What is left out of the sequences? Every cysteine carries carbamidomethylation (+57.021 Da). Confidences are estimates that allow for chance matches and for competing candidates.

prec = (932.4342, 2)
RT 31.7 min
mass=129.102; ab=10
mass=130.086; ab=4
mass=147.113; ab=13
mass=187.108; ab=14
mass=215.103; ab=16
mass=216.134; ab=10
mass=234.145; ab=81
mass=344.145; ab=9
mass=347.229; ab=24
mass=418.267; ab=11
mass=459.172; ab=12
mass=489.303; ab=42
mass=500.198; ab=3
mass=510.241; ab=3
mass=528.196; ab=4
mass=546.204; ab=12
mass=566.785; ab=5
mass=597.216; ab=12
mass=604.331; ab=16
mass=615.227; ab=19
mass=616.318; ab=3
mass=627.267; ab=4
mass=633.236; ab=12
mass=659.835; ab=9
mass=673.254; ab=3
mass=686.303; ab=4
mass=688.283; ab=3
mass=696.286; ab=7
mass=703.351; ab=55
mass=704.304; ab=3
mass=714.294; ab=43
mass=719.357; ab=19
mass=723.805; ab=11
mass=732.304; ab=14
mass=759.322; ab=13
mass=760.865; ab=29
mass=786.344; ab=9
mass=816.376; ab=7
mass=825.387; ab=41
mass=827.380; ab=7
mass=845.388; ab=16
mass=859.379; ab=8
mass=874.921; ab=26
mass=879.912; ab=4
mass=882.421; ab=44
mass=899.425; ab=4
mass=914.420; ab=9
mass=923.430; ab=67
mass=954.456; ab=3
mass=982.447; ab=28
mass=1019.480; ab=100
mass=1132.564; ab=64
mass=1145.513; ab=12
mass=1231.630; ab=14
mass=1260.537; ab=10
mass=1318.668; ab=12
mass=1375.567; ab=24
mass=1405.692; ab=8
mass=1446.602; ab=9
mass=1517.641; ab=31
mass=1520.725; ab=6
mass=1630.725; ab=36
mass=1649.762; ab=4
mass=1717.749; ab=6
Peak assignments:
- y1+, 147.113
- y2+, 234.145
- y3+, 347.229
- y4+, 418.267
- y5+, 489.303
- y6+, 604.331
- y7+, 719.357
- y8+, 882.421
- y9+, 1019.480
- y9++, 510.241
- y10+, 1132.564
- y10++, 566.785
- y11+, 1231.630
- y11++, 616.318
- y12+, 1318.668
- y12++, 659.835
- y13+, 1405.692
- y13++, 703.351
- y14+, 1520.725
- y14++, 760.865
- y15+, 1649.762
- y15++, 825.387
- y16++, 874.921
- b2+, 215.103
- b3+, 344.145
- b4+, 459.172
- b5+, 546.204
- b6+, 633.236
- b7+, 732.304
- b8+, 845.388
- b9+, 982.447
- b10+, 1145.513
- b11+, 1260.537
- b12+, 1375.567
- b12++, 688.283
- b13+, 1446.602
- b13++, 723.805
- b14+, 1517.641
- b14++, 759.322
- b15+, 1630.725
- b16+, 1717.749
- b16++, 859.379
- y1-H2O+, 129.102
- y1-NH3+, 130.086
- y2-H2O+, 216.134
- y15-H2O++, 816.376
- b5-H2O+, 528.196
- b6-H2O+, 615.227
- b7-H2O+, 714.294
- b8-H2O+, 827.380
- a2+, 187.108
- a9+, 954.456
- parent-H2O++, 923.430
Proposed sequence: DVEDSSVIHYDDAAISK - very high
Molecular formula: C79H122N20O32
Monoisotopic mass: 1862.8534 Da
Precursor error: +0.2 ppm
Intensity explained: 95%
Measured neutral mass: 1862.854 Da
Order not shown by the fragments: none

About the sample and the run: The fragments were produced by HCD. The peptides are synthetic standards.